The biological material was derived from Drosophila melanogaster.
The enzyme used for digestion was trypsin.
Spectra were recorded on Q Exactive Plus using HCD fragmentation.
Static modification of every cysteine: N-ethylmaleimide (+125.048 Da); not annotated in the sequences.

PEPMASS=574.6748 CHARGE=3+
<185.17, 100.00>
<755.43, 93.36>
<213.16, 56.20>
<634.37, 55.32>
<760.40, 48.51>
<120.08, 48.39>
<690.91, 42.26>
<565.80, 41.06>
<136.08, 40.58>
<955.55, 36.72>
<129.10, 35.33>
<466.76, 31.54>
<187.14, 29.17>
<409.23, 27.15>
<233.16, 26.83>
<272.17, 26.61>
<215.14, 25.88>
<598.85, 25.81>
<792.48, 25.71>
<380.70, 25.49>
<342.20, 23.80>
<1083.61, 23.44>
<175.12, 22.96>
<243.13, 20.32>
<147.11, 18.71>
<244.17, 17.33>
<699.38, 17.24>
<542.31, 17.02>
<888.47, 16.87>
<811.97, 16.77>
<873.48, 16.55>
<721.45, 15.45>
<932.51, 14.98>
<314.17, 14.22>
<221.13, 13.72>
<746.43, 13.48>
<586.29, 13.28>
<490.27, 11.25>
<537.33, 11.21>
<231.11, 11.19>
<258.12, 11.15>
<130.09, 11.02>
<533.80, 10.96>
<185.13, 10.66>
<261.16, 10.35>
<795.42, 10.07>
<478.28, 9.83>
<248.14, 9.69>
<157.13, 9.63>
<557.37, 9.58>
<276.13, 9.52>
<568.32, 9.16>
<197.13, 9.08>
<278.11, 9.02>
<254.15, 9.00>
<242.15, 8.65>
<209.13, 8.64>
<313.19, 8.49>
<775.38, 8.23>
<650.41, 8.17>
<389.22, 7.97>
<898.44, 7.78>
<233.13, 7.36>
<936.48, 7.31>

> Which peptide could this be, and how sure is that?
VLEIALQYAALKHPR
Match probability: 99%
Other possibilities: none

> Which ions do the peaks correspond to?
175.12 y_1+ | 272.17 y_2+ | 409.23 y_3+ | 537.33 y_4+ | 650.41 y_5+ | 721.45 y_6+ | 792.48 y_7+ | 955.55 y_8+ | 478.28 y_8++ | 1083.61 y_9+ | 542.31 y_9++ | 598.85 y_10++ | 634.37 y_11++ | 690.91 y_12++ | 755.43 y_13++ | 811.97 y_14++ | 213.16 b_2+ | 342.20 b_3+ | 533.80 y_9-NH3++ | 746.43 y_13-H2O++ | 185.17 a_2+ | 157.13 int(IA-CO) | 185.13 int(IA) | 215.14 int(LE-CO) | 242.15 int(LQ) | 243.13 int(LE) | 313.19 int(ALQ) | 314.17 int(EIA) | 136.08 imm Y

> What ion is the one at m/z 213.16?
m/z 213.16 is identified as b_2+, representing the first 2 residues (VL), charge 1+.

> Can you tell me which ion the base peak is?
m/z 185.17 is assigned as a_2+, that is, the first 2 residues (VL), charge 1+, minus CO.

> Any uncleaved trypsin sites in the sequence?
Missed cleavages: 1; C-terminal to K12.